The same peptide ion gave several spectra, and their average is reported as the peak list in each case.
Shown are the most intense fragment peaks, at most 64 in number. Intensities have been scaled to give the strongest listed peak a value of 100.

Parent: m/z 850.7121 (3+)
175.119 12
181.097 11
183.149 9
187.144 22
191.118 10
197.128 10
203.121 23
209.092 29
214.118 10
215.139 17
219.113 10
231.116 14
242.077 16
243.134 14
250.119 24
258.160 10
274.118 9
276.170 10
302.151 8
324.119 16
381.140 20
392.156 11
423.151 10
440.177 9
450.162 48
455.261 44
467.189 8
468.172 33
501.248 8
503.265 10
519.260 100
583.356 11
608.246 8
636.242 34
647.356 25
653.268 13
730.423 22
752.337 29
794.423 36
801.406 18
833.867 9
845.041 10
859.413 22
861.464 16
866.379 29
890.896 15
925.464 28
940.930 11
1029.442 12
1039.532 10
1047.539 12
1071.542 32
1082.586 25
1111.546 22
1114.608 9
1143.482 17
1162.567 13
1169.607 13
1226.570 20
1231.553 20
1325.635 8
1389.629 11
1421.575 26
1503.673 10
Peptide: QPDGSWVNYNYDWMFKPGAM[+15.9949]K
Confidence: 99%
Cleavages seen: 10 of 20; Source protein: Glycerophosphodiester phosphodiesterase, periplasmic (glpQ, P09394); Position in protein: 248-268
Annotated peaks: 209.092 -> b2-NH3, 214.118 -> VN internal, 274.118 -> SW internal, 276.170 -> FK internal, 324.119 -> b3-NH3, 381.140 -> b4-NH3, 392.156 -> NYN internal, 455.261 -> y5-CH4SO, 467.189 -> b5-H2O, 468.172 -> b5-NH3, 519.260 -> y5, 583.356 -> y6-CH4SO, 647.356 -> y6, 653.268 -> b6-H2O, 730.423 -> y7-CH4SO, 752.337 -> y12^2+, 794.423 -> y7, 833.867 -> y13^2+, 845.041 -> precursor-NH3^3+, 861.464 -> y8-CH4SO, 866.379 -> b8-H2O, 890.896 -> y14^2+, 925.464 -> y8, 1029.442 -> b9-H2O, 1047.539 -> y9-CH4SO, 1111.546 -> y9, 1143.482 -> b10-H2O, 1162.567 -> y10-CH4SO, 1226.570 -> y10, 1325.635 -> y11-CH4SO, 1389.629 -> y11, 1421.575 -> b12-H2O, 1503.673 -> y12

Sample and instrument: The material is from Escherichia coli. The data were collected using HCD fragmentation.